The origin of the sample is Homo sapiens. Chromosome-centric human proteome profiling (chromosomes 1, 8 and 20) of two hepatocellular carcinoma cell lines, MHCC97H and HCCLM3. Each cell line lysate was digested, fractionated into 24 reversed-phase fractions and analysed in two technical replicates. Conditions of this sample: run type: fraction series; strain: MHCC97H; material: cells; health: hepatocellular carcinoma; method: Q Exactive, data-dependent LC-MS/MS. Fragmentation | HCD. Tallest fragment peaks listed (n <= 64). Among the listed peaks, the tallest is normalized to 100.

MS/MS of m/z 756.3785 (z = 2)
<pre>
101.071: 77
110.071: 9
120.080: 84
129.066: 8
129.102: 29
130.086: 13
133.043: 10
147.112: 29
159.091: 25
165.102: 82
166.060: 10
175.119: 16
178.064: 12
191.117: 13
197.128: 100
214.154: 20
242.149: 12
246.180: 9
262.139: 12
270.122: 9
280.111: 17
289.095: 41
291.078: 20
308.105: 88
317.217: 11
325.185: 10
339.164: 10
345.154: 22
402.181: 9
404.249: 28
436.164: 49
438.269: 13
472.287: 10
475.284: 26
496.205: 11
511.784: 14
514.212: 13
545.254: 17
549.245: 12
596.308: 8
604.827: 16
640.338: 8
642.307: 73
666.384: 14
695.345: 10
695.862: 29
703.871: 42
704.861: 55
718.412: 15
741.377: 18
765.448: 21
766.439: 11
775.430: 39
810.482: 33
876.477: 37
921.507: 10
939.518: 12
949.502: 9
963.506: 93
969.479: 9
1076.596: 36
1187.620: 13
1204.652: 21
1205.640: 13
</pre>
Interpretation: FC[+57.0215]QLSTGGSVASAVK (very high)
Modified residues: carbamidomethylation on C2
Elemental formula: C64H106N18O22S
Theoretical neutral mass: 1510.7450 Da
Error: -1.7 ppm
Bonds covered: 11 of 14
Protein: Histone deacetylase 1 (HDAC1, Q13547)
Stretches of unproven order: F1-C2, G8-V10
Fragment ions: imm Q 101.071, imm F 120.080, y1-H2O 129.102, y1-NH3 130.086, imm C(cam) 133.043, y1 147.112, y2 246.180, a2 280.111, b2 308.105, y3 317.217, internal C[+57.0215]QL 402.181, y4 404.249, b3 436.164, y5 475.284, b4 549.245, y8 718.412, y9 775.430, y10 876.477, y11 963.506, y12 1076.596, y13-NH3 1187.620, y13 1204.652